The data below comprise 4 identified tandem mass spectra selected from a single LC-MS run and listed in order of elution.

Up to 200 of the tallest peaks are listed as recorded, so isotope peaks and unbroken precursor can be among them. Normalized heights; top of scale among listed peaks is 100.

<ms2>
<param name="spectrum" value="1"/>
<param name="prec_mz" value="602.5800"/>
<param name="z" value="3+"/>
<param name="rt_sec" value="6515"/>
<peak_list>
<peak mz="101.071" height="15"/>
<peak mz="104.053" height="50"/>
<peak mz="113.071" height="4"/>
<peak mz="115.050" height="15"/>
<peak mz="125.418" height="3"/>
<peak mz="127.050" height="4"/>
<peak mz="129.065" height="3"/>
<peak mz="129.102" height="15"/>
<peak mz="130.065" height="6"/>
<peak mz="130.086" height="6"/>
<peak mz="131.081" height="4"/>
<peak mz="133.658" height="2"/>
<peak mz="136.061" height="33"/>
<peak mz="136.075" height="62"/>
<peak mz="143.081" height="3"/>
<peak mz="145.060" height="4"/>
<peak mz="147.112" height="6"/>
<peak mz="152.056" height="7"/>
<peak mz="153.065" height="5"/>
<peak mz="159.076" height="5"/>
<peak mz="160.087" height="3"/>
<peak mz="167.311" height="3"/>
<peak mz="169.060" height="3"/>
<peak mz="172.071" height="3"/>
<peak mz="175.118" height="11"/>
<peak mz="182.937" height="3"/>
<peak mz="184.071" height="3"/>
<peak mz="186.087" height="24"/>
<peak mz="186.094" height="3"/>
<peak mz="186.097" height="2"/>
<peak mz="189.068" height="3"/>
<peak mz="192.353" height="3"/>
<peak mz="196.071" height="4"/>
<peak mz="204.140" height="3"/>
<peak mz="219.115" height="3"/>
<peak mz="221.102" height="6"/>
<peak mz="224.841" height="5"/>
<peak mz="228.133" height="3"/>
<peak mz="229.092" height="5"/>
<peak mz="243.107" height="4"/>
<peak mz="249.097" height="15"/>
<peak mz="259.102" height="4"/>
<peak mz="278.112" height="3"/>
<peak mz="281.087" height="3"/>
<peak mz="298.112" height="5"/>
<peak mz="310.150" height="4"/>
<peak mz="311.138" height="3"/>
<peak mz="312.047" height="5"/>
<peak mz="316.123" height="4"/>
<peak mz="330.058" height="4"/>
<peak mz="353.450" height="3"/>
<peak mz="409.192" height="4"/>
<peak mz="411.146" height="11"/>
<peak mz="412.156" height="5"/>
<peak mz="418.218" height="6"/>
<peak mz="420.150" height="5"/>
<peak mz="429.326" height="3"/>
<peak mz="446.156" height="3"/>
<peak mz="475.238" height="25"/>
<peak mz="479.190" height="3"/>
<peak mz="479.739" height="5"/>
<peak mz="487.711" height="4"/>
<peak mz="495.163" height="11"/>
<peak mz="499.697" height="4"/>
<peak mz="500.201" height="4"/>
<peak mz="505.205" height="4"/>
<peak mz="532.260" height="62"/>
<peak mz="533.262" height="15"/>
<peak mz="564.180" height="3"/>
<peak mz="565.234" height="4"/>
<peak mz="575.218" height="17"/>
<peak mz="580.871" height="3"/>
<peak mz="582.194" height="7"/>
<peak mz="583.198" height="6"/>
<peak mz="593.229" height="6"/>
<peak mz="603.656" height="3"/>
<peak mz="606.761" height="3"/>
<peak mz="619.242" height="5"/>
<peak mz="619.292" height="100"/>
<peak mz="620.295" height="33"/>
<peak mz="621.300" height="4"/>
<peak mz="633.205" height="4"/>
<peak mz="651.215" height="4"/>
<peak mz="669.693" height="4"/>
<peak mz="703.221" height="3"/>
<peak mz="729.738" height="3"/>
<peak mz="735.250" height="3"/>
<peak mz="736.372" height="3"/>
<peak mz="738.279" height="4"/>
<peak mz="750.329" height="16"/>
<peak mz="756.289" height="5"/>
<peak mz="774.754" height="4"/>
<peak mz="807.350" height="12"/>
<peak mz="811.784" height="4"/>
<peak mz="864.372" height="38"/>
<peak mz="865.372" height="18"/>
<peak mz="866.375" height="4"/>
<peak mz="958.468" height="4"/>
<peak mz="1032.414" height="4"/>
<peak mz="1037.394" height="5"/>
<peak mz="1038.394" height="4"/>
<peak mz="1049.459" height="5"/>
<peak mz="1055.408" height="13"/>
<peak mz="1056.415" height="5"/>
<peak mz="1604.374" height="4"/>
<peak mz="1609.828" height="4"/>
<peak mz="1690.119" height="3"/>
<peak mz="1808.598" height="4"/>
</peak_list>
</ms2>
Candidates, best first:
1. GGGGSGGYYGQGGMSGGGWR selected as M+1 (0.90)
Molecular formula: C75H105N25O26S | Backbone bonds with an ion: 14 of 19
Identified fragments: 175.118 is y(1), 418.218 is y(3), 475.238 is y(4), 532.260 is y(5), 619.292 is y(6), 310.150 is y(6)++, 750.329 is y(7), 807.350 is y(8), 864.372 is y(9), 1049.459 is y(11), 606.761 is y(12)++, 115.050 is b(2), 172.071 is b(3), 229.092 is b(4), 316.123 is b(5), 593.229 is b(8), 756.289 is b(9), 1055.408 is b(13), 487.711 is y(10)-H2O++, 1032.414 is y(11)-NH3, 298.112 is b(5)-H2O, 412.156 is b(7)-H2O, 575.218 is b(8)-H2O, 738.279 is b(9)-H2O, 1037.394 is b(13)-H2O, 565.234 is a(8), 127.050 is int(GS-H2O), 145.060 is int(GS), 186.087 is int(GQ), 189.068 is int(GM), 243.107 is int(GQG), 259.102 is int(GGGS), 278.112 is int(GGY), 101.071 is imm. Q, 104.053 is imm. M, 136.075 is imm. Y, 533.262 is y(5) M+1, 620.295 is y(6) M+1, 621.300 is y(6) M+2, 865.372 is y(9) M+1, 866.375 is y(9) M+2, 1038.394 is b(13)-H2O M+1, 1056.415 is b(13) M+1

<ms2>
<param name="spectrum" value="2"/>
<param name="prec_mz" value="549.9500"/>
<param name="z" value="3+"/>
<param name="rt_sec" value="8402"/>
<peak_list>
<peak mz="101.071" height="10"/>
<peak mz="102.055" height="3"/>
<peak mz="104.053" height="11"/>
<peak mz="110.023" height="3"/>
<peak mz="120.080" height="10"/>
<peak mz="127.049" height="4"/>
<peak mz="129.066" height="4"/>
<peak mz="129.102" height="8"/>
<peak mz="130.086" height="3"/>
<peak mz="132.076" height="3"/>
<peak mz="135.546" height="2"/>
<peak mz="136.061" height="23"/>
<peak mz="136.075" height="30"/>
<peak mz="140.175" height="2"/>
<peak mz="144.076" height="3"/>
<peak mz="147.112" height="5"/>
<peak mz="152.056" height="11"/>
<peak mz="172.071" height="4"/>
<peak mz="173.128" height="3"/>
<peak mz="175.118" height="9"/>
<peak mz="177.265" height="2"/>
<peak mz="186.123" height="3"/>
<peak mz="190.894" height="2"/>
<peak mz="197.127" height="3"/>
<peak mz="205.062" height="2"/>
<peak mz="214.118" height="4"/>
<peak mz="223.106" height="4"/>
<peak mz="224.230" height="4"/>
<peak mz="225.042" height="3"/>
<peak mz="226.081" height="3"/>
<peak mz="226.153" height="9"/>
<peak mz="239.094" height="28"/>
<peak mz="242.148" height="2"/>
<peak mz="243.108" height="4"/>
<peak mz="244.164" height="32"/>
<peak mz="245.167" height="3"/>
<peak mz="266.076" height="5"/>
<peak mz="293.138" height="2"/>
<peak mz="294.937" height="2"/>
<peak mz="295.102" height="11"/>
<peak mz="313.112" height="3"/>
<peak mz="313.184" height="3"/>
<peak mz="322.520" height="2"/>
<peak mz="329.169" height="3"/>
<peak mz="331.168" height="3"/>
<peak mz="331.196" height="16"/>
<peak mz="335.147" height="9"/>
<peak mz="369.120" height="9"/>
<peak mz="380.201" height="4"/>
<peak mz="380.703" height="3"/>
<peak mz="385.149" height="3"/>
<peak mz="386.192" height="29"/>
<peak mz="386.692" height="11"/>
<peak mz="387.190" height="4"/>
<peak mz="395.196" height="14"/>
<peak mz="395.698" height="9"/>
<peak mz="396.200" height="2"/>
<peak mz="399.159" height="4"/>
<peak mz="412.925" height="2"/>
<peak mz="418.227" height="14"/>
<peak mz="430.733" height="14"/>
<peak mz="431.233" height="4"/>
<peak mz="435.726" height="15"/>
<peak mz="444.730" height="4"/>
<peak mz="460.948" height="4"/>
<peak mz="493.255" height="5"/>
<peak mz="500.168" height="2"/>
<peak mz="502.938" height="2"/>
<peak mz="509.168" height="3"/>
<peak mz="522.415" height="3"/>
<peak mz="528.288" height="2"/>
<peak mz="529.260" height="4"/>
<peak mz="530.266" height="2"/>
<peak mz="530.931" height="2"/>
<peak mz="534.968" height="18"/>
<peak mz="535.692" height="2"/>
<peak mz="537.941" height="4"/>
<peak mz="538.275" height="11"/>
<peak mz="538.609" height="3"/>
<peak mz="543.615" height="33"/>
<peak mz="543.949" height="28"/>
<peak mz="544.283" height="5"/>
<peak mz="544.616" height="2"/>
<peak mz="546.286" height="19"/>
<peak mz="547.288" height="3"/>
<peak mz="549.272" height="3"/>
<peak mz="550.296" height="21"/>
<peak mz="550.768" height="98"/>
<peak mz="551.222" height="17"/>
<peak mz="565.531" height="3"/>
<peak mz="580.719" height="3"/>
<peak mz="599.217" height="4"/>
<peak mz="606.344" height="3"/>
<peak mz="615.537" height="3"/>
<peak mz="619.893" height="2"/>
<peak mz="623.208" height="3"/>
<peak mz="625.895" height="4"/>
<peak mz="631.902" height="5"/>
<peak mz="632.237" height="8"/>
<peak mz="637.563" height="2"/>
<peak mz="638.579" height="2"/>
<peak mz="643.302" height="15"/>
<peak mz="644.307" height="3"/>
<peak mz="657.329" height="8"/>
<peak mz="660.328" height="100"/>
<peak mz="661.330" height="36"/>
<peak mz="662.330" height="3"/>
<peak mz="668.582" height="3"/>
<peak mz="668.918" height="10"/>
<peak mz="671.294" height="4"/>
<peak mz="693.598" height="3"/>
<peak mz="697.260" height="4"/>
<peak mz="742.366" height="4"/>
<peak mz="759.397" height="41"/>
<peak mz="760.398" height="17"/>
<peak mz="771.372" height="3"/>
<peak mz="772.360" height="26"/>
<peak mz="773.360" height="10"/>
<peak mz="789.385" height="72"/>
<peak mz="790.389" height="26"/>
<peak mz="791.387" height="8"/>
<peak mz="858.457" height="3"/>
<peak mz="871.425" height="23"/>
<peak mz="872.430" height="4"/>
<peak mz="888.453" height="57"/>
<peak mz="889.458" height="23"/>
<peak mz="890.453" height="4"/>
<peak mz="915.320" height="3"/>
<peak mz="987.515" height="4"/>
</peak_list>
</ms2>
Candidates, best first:
1. QLRFEDVVNQSSPK selected as M+1 (0.90)
Molecular formula: C71H115N21O24 | Backbone bonds with an ion: 9 of 13
Identified fragments: 147.112 is y(1), 244.164 is y(2), 331.196 is y(3), 418.227 is y(4), 546.286 is y(5), 660.328 is y(6), 759.397 is y(7), 380.201 is y(7)++, 858.457 is y(8), 242.148 is b(2), 789.385 is b(6), 395.196 is b(6)++, 888.453 is b(7), 444.730 is b(7)++, 987.515 is b(8), 129.102 is y(1)-H2O, 130.086 is y(1)-NH3, 226.153 is y(2)-H2O, 313.184 is y(3)-H2O, 529.260 is y(5)-NH3, 643.302 is y(6)-NH3, 742.366 is y(7)-NH3, 528.288 is b(4)-NH3, 657.329 is b(5)-NH3, 329.169 is b(5)-NH3++, 771.372 is b(6)-H2O, 772.360 is b(6)-NH3, 386.192 is b(6)-H2O++, 871.425 is b(7)-NH3, 435.726 is b(7)-H2O++, 101.071 is a(1), 543.615 is precursor-H2O+++, 186.123 is int(VN-CO), 214.118 is int(VN), 243.108 is int(NQ), 102.055 is imm. E, 120.080 is imm. F, 245.167 is y(2) M+1, 380.703 is y(7)++ M+1, 386.692 is b(6)-H2O++ M+1, 387.190 is b(6)-H2O++ M+2, 395.698 is b(6)++ M+1, 396.200 is b(6)++ M+2, 530.266 is y(5)-NH3 M+1, 543.949 is precursor-H2O+++ M+1, 544.283 is precursor-H2O+++ M+2, 544.616 is precursor-H2O+++ M+3, 547.288 is y(5) M+1, 644.307 is y(6)-NH3 M+1, 661.330 is y(6) M+1, 662.330 is y(6) M+2, 760.398 is y(7) M+1, 773.360 is b(6)-NH3 M+1, 790.389 is b(6) M+1, 791.387 is b(6) M+2, 872.430 is b(7)-NH3 M+1, 889.458 is b(7) M+1

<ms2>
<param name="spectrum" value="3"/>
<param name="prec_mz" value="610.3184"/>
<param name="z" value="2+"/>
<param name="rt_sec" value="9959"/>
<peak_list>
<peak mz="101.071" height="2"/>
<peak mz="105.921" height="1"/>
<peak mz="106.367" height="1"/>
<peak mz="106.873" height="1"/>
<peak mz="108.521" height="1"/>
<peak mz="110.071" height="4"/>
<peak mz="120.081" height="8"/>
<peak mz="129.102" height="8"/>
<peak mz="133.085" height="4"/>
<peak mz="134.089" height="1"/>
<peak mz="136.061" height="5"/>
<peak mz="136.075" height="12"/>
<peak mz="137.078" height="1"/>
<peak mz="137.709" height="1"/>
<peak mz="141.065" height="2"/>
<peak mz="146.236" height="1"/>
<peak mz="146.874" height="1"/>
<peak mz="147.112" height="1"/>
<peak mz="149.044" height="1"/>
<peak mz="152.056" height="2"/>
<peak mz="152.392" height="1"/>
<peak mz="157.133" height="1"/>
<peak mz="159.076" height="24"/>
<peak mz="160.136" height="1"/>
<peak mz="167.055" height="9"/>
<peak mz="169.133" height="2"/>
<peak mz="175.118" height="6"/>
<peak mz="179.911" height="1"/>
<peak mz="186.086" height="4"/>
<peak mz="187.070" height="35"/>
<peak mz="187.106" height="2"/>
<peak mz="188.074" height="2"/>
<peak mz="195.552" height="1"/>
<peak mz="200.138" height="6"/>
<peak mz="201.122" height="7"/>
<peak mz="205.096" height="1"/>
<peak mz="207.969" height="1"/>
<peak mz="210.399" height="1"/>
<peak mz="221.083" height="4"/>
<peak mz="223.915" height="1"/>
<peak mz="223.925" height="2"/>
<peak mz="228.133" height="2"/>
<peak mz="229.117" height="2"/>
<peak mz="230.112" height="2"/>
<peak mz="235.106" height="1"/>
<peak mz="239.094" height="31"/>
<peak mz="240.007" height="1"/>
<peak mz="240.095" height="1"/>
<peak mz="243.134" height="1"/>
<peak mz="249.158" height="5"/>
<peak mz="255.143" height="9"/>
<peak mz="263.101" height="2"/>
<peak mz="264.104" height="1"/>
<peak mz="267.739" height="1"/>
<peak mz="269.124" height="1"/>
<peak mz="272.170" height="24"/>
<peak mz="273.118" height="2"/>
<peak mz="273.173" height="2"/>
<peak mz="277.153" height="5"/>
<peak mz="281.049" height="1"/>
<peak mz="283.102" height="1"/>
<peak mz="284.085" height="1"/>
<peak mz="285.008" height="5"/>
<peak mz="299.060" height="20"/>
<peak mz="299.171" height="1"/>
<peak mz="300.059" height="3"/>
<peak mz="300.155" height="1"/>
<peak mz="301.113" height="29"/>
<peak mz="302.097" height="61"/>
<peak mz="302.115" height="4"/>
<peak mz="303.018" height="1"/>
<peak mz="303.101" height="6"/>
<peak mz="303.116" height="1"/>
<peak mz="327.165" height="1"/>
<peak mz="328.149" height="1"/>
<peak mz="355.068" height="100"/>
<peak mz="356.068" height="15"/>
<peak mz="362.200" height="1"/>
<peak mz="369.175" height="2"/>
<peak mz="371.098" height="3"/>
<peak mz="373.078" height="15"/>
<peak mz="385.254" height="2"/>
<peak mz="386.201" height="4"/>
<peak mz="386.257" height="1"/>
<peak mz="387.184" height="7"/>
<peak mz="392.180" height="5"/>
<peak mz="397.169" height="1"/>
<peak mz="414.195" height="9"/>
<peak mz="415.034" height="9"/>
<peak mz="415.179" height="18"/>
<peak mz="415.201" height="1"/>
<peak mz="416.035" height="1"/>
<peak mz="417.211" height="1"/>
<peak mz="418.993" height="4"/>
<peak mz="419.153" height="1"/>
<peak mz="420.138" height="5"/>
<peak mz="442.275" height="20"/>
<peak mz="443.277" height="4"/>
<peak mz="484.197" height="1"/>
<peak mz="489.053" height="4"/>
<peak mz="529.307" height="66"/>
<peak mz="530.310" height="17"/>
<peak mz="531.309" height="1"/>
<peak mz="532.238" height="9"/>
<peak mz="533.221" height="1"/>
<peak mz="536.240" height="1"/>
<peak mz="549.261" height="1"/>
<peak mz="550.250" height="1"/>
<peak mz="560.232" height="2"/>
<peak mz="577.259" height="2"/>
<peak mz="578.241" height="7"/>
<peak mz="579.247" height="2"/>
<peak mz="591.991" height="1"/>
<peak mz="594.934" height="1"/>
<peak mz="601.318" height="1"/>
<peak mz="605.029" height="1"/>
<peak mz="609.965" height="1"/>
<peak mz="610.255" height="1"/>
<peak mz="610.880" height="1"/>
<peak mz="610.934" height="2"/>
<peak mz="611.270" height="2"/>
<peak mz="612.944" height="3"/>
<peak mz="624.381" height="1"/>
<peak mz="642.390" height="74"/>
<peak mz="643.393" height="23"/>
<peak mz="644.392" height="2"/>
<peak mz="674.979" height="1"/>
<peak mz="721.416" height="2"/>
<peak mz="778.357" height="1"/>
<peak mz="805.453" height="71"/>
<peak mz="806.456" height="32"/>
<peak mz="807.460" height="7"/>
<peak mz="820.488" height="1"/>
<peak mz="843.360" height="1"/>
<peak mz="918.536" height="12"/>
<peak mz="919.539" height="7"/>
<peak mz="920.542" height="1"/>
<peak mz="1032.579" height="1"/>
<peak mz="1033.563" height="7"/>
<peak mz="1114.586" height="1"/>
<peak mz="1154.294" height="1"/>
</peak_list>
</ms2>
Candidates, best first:
1. DAN[+0.9840]LYISGLPR (0.99)
Molecular formula: C54H86N14O18 | Backbone bonds with an ion: 9 of 10
Identified fragments: 175.118 is y(1), 272.170 is y(2), 385.254 is y(3), 442.275 is y(4), 529.307 is y(5), 642.390 is y(6), 805.453 is y(7), 918.536 is y(8), 1033.563 is y(9), 187.070 is b(2), 302.097 is b(3), 415.179 is b(4), 578.241 is b(5), 778.357 is b(7), 255.143 is y(2)-NH3, 624.381 is y(6)-H2O, 284.085 is b(3)-H2O, 397.169 is b(4)-H2O, 560.232 is b(5)-H2O, 159.076 is a(2), 387.184 is a(4), 550.250 is a(5), 201.122 is int(IS), 229.117 is int(N[+0.9840]L), 249.158 is int(LY-CO), 277.153 is int(LY), 300.155 is int(AN[+0.9840]L), 392.180 is int(N[+0.9840]LY), 136.075 is imm. Y, 137.078 is imm. Y M+1, 188.074 is b(2) M+1, 273.173 is y(2) M+1, 303.101 is b(3) M+1, 443.277 is y(4) M+1, 530.310 is y(5) M+1, 531.309 is y(5) M+2, 579.247 is b(5) M+1, 643.393 is y(6) M+1, 644.392 is y(6) M+2, 806.456 is y(7) M+1, 807.460 is y(7) M+2, 919.539 is y(8) M+1, 920.542 is y(8) M+2

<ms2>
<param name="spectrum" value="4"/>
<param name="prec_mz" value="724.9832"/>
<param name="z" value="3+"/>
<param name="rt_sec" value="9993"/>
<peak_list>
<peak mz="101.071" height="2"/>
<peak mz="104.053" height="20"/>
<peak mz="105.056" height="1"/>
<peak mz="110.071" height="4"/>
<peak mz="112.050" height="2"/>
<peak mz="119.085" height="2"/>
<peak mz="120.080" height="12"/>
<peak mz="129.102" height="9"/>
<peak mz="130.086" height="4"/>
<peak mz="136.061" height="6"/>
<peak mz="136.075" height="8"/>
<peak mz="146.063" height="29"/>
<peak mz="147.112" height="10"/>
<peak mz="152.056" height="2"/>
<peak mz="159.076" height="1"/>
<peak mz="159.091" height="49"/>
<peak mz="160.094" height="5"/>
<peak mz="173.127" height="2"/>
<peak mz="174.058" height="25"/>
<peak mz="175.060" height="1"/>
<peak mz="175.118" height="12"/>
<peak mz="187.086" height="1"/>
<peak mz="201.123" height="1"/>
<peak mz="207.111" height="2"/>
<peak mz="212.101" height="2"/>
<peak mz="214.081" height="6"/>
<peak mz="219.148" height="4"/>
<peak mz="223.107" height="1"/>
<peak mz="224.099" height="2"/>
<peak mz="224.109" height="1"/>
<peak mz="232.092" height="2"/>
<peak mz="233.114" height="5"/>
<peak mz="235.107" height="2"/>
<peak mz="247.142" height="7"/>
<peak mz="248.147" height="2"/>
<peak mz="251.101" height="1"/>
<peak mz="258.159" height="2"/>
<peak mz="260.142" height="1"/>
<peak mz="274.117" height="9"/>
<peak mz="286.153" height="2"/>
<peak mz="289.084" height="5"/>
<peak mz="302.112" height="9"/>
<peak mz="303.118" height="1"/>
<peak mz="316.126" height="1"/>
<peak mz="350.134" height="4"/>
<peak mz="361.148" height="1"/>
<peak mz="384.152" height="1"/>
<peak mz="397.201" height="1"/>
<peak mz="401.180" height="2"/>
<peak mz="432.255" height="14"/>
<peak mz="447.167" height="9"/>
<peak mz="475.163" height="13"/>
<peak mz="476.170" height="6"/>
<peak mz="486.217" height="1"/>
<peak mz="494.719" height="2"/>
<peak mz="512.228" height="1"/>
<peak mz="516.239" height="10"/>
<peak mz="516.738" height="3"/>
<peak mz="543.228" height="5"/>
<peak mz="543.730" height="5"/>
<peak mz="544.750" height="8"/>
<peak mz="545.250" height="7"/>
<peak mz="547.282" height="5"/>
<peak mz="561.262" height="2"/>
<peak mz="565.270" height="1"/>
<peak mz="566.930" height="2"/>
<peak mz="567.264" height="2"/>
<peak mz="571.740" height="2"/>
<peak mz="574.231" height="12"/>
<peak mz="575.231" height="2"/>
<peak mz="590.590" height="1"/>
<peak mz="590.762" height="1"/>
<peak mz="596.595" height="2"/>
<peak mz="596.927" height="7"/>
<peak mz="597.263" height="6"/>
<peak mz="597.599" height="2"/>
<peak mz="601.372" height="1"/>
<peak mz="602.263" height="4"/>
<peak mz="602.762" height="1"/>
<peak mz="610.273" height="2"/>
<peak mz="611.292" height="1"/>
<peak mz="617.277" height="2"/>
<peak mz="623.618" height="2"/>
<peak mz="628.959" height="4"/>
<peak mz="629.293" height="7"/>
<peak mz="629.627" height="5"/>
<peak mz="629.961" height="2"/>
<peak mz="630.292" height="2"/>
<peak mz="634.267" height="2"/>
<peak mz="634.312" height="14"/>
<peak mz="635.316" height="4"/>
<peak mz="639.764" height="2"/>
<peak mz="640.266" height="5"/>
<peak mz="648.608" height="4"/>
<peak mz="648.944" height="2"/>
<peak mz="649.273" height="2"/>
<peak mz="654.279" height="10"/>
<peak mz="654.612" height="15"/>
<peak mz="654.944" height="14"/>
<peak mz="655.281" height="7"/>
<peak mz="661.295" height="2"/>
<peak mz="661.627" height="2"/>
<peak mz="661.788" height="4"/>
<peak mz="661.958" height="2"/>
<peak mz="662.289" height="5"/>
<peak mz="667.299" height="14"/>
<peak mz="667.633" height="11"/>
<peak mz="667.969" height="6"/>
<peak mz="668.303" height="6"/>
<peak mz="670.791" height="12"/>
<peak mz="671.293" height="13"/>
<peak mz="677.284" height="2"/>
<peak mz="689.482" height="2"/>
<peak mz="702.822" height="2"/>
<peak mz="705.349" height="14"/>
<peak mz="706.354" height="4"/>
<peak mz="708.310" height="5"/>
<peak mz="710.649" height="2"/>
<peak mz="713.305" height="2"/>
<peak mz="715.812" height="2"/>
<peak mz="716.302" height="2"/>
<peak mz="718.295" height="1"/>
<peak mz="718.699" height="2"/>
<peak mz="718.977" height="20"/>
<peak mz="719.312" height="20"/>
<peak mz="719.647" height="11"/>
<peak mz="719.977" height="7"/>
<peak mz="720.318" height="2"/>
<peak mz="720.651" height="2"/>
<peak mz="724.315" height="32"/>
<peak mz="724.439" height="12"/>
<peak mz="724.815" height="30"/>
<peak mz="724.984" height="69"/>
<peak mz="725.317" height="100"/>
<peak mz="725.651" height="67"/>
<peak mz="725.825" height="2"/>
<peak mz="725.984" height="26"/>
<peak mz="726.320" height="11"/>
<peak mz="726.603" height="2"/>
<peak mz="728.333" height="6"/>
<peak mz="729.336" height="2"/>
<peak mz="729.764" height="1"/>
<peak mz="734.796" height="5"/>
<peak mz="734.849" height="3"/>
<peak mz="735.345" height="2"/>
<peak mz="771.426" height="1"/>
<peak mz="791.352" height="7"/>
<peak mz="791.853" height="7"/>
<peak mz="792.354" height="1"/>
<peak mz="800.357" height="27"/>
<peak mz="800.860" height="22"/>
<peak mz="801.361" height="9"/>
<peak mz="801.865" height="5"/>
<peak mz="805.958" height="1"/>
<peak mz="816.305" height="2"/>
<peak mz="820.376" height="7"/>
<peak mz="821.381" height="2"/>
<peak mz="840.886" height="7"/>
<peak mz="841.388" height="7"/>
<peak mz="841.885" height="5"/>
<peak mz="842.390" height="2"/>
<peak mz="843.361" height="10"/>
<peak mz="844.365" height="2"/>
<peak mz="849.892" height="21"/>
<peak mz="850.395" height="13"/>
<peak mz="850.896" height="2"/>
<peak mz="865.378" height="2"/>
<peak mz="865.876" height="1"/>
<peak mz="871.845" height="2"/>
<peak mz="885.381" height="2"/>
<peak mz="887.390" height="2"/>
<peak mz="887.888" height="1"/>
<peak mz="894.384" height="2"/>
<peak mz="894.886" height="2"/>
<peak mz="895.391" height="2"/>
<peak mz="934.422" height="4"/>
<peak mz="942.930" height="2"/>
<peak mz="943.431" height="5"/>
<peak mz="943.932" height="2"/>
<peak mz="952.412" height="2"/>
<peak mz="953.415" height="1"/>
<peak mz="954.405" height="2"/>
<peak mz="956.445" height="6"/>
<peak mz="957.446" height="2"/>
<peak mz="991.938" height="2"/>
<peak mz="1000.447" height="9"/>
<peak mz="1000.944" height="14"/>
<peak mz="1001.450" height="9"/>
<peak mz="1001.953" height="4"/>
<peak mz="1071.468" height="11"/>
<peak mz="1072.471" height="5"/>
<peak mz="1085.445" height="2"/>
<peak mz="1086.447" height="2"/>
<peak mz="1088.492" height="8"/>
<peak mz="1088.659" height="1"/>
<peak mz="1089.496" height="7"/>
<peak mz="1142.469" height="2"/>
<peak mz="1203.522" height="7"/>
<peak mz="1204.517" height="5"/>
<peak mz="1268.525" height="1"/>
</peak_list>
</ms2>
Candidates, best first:
1. [+43.0058]-MDWVMKHNGPNDASDGTVR (0.90)
Molecular formula: C89H137N29O31S2 | Backbone bonds with an ion: 10 of 18
Identified fragments: 175.118 is y(1), 432.255 is y(4), 547.282 is y(5), 634.312 is y(6), 705.349 is y(7), 820.376 is y(8), 934.422 is y(9), 516.239 is y(10)++, 1088.492 is y(11), 544.750 is y(11)++, 486.217 is b(7)++, 543.228 is b(8)++, 1142.469 is b(9), 571.740 is b(9)++, 677.284 is b(11)++, 734.796 is b(12)++, 1071.468 is y(11)-NH3, 661.295 is y(13)-H2O++, 661.788 is y(13)-NH3++, 791.352 is y(15)-NH3++, 840.886 is y(16)-NH3++, 718.977 is precursor-H2O+++, 724.984 is precursor+++, 384.152 is int(GPND), 397.201 is int(MKH), 401.180 is int(DWV), 104.053 is imm. M, 110.071 is imm. H, 159.091 is imm. W, 105.056 is imm. M M+1, 160.094 is imm. W M+1, 516.738 is y(10)++ M+1, 543.730 is b(8)++ M+1, 545.250 is y(11)++ M+1, 635.316 is y(6) M+1, 662.289 is y(13)-NH3++ M+1, 706.354 is y(7) M+1, 719.312 is precursor-H2O+++ M+1, 719.647 is precursor-H2O+++ M+2, 719.977 is precursor-H2O+++ M+3, 725.317 is precursor+++ M+1, 725.651 is precursor+++ M+2, 725.984 is precursor+++ M+3, 791.853 is y(15)-NH3++ M+1, 792.354 is y(15)-NH3++ M+2, 821.381 is y(8) M+1, 841.388 is y(16)-NH3++ M+1, 841.885 is y(16)-NH3++ M+2, 842.390 is y(16)-NH3++ M+3, 1072.471 is y(11)-NH3 M+1, 1089.496 is y(11) M+1

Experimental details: The sample was sourced from Homo sapiens. Conditions of this sample: strain: K562; material: nuclei; treatment: UV crosslinking; dose: 0.4 J/cm2 UVC; extract: serial poly(A) RNA interactome capture; method: nanoLC-MS/MS Q Exactive Plus, data-dependent; fraction: strong anion exchange pH 8. Proteins were proteolysed with trypsin. The spectra were recorded with HCD fragmentation.